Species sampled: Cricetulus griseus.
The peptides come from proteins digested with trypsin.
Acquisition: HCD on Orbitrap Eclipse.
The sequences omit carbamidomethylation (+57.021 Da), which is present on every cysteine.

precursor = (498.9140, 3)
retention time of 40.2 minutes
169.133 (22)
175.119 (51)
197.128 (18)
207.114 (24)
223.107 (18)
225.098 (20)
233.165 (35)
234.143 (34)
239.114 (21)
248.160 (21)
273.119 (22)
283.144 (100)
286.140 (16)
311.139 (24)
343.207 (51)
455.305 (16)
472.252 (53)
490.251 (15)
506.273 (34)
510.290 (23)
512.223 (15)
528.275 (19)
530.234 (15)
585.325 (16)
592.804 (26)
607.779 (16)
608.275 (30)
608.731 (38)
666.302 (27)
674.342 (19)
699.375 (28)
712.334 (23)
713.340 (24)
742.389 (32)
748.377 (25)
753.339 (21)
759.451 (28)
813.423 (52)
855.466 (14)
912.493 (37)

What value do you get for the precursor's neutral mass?
The calculation (m/z − 1.00728) × 3 returns 1493.720 Da.

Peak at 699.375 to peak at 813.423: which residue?
The observed gap, 114.048, agrees with the residue mass of asparagine (N), 114.043.

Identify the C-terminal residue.
That is lysine (K).

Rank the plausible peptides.
- FYGSQVNNISHTK - 0.99

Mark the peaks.
y_2+	248.160
internal GSQ	273.119
a_2+	283.144
b_2+	311.139
y_4+	472.252
y_11++	592.804
b_12-NH3++	666.302
y_12++	674.342
y_6+	699.375
y_7+	813.423
y_8+	912.493
Likely co-fragmented peptide: GHTSFVNSCYPAR/3 at m/z 499.23, with y_1+ 175.119, y_3+ 343.207, y_4+ 506.273, b_5+ 530.234, y_6+ 753.339